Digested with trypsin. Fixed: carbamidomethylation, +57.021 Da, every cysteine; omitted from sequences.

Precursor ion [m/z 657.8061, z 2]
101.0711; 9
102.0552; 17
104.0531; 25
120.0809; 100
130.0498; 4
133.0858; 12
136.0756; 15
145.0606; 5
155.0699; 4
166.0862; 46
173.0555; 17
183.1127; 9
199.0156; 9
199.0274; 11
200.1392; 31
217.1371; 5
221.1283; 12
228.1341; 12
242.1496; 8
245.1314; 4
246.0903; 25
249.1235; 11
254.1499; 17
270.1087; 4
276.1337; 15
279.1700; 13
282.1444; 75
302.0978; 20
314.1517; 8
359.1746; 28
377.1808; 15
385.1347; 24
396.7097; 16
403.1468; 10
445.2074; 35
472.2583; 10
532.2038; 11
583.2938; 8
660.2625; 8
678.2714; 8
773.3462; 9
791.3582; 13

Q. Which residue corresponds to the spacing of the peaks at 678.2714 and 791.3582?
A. Between the peaks lies a gap of 113.0868, matching leucine or isoleucine (L/I), for which the residue mass is 113.0841.

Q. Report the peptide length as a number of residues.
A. Residues: 11.

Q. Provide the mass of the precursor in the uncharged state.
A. In daltons, 1313.598, from (m/z − 1.00728) × 2.

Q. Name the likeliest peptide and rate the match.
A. DGETFQLMNLF
Probability: 0.99

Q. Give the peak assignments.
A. 101.0711 [immonium Q], 102.0552 [immonium E], 104.0531 [immonium M], 120.0809 [immonium F], 145.0606 [a2], 166.0862 [y1], 173.0555 [b2], 200.1392 [internal NL-CO], 217.1371 [internal LM-CO], 221.1283 [internal TF-CO], 228.1341 [internal NL], 242.1496 [internal QL], 245.1314 [internal LM], 246.0903 [internal MN], 249.1235 [internal TF], 276.1337 [internal FQ], 279.1700 [y2], 302.0978 [b3], 359.1746 [internal LMN], 377.1808 [internal TFQ], 385.1347 [b4-H2O], 403.1468 [b4], 472.2583 [internal LMNL], 532.2038 [b5-H2O], 660.2625 [b6-H2O], 678.2714 [b6], 773.3462 [b7-H2O], 791.3582 [b7]